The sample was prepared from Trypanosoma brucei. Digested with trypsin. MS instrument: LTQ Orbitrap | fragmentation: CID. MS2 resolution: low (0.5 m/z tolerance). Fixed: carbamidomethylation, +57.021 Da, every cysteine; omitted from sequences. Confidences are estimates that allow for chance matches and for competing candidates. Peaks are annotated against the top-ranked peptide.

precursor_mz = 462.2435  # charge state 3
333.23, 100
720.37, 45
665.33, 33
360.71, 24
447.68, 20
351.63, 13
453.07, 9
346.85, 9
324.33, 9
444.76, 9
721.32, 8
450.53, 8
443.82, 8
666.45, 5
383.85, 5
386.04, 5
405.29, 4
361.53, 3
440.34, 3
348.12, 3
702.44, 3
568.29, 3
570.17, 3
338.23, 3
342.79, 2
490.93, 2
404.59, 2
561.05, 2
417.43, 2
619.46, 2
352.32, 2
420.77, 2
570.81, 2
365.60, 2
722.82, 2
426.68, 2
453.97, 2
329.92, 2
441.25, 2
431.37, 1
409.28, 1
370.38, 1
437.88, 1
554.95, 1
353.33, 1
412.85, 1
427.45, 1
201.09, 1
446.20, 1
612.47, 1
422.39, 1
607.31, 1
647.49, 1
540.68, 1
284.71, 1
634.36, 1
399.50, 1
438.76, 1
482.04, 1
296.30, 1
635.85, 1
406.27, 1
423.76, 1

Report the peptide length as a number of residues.
11 residues long.

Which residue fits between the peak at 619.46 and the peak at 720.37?
Spacing 100.91 -> threonine (T), residue mass 101.05.

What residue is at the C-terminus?
Arginine [R].

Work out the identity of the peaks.
mz,ion
405.29,y3 +TER
568.29,y4 +Y
665.33,y5 +P
333.23,y5++
383.85,y6++ +T
440.34,y7++ +L
619.46,b5
720.37,b6 +T
360.71,b6++
490.93,b8++ +PY
324.33,y5-H2O++
351.63,b6-H2O++
406.27,y3 13C
666.45,y5 13C
721.32,b6 13C

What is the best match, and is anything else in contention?
VKYDLTPYTER [near certain]

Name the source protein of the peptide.
Kinesin-like protein (Tb11.02.2970, Q385N8), residues 37 to 47.